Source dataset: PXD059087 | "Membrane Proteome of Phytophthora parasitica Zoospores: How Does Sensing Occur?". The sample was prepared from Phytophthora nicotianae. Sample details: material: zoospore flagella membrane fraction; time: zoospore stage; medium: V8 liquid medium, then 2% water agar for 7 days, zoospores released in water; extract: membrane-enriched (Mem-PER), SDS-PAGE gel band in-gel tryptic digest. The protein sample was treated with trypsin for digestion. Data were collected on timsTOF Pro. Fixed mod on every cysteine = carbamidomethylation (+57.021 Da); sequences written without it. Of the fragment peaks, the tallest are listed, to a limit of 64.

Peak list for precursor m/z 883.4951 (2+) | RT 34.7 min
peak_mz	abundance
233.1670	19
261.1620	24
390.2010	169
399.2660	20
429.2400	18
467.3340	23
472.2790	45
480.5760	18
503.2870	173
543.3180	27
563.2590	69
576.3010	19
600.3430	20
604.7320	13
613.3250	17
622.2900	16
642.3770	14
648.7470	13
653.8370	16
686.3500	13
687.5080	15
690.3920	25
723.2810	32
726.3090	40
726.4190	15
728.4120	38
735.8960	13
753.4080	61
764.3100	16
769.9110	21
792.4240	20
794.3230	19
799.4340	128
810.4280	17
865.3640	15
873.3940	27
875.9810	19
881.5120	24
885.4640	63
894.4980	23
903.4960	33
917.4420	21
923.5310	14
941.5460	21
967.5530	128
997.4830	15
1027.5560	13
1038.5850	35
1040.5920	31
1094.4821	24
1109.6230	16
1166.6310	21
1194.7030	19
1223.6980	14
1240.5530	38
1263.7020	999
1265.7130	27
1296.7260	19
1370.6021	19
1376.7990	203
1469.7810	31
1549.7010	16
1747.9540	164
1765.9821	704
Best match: FLELPGAAPVEVAPEVK
Confidence: almost certain, 99%
Modified residues: none
Precursor mass error: +5.4 ppm
Bonds covered: 10 of 16
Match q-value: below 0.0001
Assignments:
| m/z | ion |
|---|---|
| 233.1670 | a2 |
| 261.1620 | b2 |
| 390.2010 | b3 |
| 472.2790 | y4 |
| 503.2870 | b4 |
| 543.3180 | y5 |
| 600.3430 | b5 |
| 642.3770 | y6 |
| 728.4120 | b7 |
| 753.4080 | y15++ |
| 799.4340 | b8 |
| 967.5530 | y9 |
| 1038.5850 | y10 |
| 1109.6230 | y11 |
| 1166.6310 | y12 |
| 1263.7020 | y13 |
| 1376.7990 | y14 |
| 1765.9821 | precursor |